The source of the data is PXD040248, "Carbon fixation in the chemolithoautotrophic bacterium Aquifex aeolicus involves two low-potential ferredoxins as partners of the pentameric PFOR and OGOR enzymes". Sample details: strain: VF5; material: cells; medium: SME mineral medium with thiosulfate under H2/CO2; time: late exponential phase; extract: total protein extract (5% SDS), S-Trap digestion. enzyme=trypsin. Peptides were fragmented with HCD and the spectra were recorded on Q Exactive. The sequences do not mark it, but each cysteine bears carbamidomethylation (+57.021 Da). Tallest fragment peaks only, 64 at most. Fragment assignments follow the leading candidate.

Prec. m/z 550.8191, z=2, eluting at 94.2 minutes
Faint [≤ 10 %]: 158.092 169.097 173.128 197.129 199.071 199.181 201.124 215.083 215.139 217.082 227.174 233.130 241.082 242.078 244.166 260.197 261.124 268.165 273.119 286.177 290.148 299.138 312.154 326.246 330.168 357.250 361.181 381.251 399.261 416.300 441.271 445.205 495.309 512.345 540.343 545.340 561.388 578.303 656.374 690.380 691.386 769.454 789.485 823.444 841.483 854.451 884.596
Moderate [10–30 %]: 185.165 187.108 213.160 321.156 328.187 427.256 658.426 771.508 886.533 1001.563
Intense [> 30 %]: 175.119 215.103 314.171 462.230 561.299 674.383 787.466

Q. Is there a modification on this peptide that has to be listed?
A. Negative.

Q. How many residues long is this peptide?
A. A total of 10 residues.

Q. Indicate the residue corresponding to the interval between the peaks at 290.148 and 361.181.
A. The residue matching the gap of 71.033 is alanine (A), residue mass 71.037.

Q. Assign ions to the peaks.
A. 674.383 [y6] | 561.299 [y5] | 787.466 [y7] | 314.171 [b3] | 175.119 [y1] | 462.230 [y4] | 215.103 [b2] | 886.533 [y8] | 185.165 [internal-VI-CO] | 1001.563 [y9] | 427.256 [b4] | 213.160 [internal-VI] | 187.108 [a2] | 328.187 [internal-DVI] | 227.174 [internal-IL] | 199.181 [internal-IL-CO] | 399.261 [a4] | 286.177 [a3] | 361.181 [y3] | 441.271 [internal-DVIL] | 173.128 [internal-VT-CO] | 158.092 [y1-NH3] | 201.124 [internal-VT] | 326.246 [internal-VIL] | 540.343 [b5] | 273.119 [y2-NH3] | 445.205 [y4-NH3] | 769.454 [y7-H2O] | 656.374 [y6-H2O] | 290.148 [y2] | 512.345 [a5]

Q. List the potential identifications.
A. VDVILVTADR
Match confidence: 0.99

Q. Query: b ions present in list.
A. b2, b3, b4 and b5.